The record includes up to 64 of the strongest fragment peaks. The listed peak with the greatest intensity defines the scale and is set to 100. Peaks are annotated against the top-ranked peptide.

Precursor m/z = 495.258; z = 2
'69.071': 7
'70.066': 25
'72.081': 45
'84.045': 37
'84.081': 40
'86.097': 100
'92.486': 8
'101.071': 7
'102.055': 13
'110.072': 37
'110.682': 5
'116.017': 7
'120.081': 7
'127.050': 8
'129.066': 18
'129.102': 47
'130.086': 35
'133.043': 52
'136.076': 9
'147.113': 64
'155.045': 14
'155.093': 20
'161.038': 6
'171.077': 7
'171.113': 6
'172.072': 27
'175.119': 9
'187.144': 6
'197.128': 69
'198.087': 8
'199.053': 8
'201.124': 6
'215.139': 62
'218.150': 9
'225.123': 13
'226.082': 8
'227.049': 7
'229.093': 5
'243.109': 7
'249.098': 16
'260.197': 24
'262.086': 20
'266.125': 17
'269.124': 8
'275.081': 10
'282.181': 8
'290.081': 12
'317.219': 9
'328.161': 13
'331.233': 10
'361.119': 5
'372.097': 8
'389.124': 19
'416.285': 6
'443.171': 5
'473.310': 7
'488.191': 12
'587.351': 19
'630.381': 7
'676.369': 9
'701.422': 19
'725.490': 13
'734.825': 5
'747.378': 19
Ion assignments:
- 72.081: imm(V)
- 84.045: imm(E-H2O)
- 84.081: imm(K-NH3)
- 102.055: imm(E)
- 129.102: y(1)-H2O+
- 130.086: y(1)-NH3+
- 147.113: y(1)+
- 155.045: b(2)-NH3+
- 172.072: b(2)+
- 226.082: b(3)-NH3+
- 243.109: b(3)+
- 317.219: y(3)+
- 416.285: y(4)+
- 676.369: y(6)+
Call: GNAAEMVAVK
Confidence in the match: confident, 99%
PTMs: none | Chemical formula: C41H72N12O14S | Monoisotopic mass: 988.5012 Da | Explained intensity: 31% | Backbone bonds with an ion: 6 of 9 | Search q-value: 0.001 | Precursor neutral mass: 988.501 Da | Stretches of unproven order: G1-N2, E5-M6, A8-V9
Apparently also in the isolation window: C[Carbamidomethyl]EAAVEALK/2 at m/z 495.75, with y(2)+ 260.197, b(2)+ 290.081, y(3)+ 331.233, b(3)+ 361.119, y(6)+ 630.381, y(7)+ 701.422

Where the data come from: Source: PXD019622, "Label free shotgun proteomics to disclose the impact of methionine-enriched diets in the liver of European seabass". Species: Dicentrarchus labrax. The proteins were cleaved with trypsin. The instrument used was Q Exactive.